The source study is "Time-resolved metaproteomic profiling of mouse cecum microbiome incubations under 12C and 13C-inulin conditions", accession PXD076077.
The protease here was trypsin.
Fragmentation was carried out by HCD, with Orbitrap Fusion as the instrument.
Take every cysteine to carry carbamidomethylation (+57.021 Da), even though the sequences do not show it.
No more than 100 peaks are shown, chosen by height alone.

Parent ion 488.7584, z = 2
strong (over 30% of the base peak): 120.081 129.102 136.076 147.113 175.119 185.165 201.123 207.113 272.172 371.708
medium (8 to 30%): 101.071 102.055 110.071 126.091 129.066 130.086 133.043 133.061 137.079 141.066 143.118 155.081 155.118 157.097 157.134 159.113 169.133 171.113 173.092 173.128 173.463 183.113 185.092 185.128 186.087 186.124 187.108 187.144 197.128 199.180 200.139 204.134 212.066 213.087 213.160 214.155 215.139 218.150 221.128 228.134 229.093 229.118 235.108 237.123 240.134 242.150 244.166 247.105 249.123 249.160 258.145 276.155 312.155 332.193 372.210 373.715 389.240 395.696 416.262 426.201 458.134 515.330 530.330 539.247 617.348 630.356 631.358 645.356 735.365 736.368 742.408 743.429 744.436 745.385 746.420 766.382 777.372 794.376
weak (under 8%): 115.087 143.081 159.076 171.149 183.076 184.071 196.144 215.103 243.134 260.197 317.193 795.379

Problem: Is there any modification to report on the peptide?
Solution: No modification to report.

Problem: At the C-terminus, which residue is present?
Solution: Lysine [K].

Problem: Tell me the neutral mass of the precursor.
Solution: It comes to 975.502 Da, via (m/z − 1.00728) × 2.

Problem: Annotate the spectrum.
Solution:
y1+: 147.11
y2+: 218.15
y3+: 332.19
y5+: 530.33
y6+: 645.36
y7+: 742.41
y7++: 371.71
b2+: 235.11
y1-H2O+: 129.10
y1-NH3+: 130.09
y2-H2O+: 200.14
y2-NH3+: 201.12
a2+: 207.11
internal PDV: 312.16
immonium Y: 136.08
immonium Y M+1: 137.08
y7++ M+1: 372.21

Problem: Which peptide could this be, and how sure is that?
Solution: AYPDVVNAK
Estimated confidence: firm

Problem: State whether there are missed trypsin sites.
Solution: No missed sites.

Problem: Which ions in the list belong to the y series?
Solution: y1, y2, y3, y5, y6 and y7.

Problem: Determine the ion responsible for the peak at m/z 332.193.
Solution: The peak at m/z 332.193 is assigned to y3+, which represents the last 3 residues (NAK), charge 1+.

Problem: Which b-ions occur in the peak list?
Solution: b2.